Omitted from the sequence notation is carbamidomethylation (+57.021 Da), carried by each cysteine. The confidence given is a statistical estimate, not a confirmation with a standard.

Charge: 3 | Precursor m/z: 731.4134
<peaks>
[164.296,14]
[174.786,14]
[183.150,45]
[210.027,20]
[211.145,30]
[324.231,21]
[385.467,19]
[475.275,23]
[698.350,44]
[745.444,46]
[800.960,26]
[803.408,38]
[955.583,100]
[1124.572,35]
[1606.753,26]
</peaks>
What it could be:
#1 FPPNELPLSELPLLISGEVK | low
Precursor neutral mass: 2191.218 Da
Fragment matches: 745.44 y7, 955.58 y9, 698.35 b6, 1124.57 b10, 183.15 internal LP-CO, 211.15 internal LP, 324.23 internal LPL

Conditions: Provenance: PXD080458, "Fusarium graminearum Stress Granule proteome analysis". Derived from Fusarium graminearum. The enzyme used for digestion was trypsin. Acquisition instrument: Q Exactive.